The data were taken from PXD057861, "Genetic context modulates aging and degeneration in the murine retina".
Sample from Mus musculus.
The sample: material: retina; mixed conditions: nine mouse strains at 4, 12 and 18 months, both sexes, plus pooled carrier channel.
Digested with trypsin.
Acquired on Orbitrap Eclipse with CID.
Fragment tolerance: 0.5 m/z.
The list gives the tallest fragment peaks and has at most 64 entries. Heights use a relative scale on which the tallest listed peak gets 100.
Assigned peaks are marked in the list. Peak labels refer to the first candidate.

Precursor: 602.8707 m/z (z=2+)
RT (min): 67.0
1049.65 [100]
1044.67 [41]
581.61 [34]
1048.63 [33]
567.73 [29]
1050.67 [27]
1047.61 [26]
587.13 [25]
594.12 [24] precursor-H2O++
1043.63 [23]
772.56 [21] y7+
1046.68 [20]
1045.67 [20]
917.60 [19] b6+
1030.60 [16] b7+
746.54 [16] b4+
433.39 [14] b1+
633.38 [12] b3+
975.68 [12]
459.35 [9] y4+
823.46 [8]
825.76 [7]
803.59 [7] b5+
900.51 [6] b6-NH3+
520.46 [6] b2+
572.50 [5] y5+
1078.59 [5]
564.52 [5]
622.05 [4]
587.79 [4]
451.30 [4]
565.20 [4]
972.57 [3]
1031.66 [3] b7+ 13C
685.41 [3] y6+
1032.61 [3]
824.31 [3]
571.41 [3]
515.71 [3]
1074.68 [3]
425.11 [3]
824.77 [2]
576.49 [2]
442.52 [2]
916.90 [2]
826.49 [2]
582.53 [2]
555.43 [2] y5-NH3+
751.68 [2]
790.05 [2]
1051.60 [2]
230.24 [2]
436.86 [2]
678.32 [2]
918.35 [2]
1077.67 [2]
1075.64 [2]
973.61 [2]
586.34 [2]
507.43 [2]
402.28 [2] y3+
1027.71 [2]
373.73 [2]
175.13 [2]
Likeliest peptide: [+304.2071]-QSLLGNIR (0.99)
Mods: a TMTpro tag on the N-terminus
Formula: C46[13C]7H94N14[15N]2O15
Explained intensity: 25%
Backbone bonds with an ion: 7 of 7
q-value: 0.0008
Observed mass: 1203.727 Da
Peptide ends: one end was not made by the enzyme
Stretches of unproven order: none